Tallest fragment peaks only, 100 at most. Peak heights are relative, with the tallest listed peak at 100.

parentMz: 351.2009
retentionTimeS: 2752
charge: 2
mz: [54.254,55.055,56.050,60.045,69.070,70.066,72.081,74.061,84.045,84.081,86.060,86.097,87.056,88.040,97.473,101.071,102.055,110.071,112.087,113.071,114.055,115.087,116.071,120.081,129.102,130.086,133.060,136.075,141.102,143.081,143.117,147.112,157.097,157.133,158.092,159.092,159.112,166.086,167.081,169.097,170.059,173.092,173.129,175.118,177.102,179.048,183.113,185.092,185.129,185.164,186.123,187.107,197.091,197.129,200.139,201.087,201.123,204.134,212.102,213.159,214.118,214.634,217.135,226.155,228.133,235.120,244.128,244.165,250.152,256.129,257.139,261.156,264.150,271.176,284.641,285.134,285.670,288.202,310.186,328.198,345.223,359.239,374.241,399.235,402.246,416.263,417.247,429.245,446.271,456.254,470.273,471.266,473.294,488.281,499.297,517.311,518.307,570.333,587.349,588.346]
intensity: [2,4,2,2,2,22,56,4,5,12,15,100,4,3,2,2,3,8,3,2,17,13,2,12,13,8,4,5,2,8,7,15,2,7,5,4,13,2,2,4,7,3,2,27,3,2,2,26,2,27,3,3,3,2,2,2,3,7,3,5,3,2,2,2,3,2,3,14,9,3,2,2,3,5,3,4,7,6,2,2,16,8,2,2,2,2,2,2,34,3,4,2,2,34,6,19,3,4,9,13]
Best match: SPASLAR (70%) / SPASALR (5%)
The order of two neighbouring residues is in doubt.
Annotated peaks (first sequence):
- 60.045: a1
- 70.066: immonium P
- 86.097: immonium L/I
- 112.087: immonium R-NH3
- 157.097: a2
- 158.092: y1-NH3
- 167.081: b2-H2O
- 175.118: y1
- 185.092: b2
- 214.634: y4-H2O++
- 228.133: a3
- 250.152: y5-H2O++
- 256.129: b3
- 359.239: y3
- 429.245: y4-NH3
- 446.271: y4
- 499.297: y5-H2O
- 517.311: y5

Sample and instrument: The sample originates from Mus musculus. Experimental condition: genotype: wild type. Proteins were cut into peptides with trypsin. Which instrument and fragmentation? Q Exactive Plus and HCD.